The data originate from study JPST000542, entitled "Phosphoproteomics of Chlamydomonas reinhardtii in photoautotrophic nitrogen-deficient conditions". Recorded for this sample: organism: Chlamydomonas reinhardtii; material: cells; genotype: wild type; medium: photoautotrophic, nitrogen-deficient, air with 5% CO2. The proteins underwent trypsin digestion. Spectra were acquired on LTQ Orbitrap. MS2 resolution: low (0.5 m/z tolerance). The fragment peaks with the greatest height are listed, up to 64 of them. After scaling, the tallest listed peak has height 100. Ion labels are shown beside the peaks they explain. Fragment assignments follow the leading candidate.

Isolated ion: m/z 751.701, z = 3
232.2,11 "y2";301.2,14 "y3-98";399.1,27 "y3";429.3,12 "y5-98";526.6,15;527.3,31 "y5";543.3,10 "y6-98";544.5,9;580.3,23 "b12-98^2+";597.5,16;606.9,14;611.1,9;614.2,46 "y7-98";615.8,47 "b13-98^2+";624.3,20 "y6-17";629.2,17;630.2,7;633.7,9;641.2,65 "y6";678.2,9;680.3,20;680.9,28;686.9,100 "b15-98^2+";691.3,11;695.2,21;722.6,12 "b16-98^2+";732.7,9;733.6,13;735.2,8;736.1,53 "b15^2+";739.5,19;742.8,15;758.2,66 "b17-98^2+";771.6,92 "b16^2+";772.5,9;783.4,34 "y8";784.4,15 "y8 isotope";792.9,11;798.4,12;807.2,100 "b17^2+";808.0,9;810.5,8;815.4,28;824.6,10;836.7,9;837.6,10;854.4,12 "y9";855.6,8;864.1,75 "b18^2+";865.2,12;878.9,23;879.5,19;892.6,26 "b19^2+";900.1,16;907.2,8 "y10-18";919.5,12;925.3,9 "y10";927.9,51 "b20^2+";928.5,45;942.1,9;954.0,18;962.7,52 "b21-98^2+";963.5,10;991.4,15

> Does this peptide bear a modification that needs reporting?
Affirmative: phosphorylation on S1 and phosphorylation on S21.

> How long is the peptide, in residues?
A total of 23 residues.

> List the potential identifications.
1. S(ph)IGLRPLLQGAAAAAAANGAS(ph)GR [confident]

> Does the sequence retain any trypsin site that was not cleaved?
It has none.

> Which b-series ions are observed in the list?
b15, b16, b17, b18, b19 and b20.

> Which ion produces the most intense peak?
m/z 807.2 represents b17^2+, namely the first 17 residues (SIGLRPLLQGAAAAAAA), charge 2+.

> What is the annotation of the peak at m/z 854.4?
Peak m/z 854.4 -> y9: the last 9 residues (AAANGASGR), charge 1+.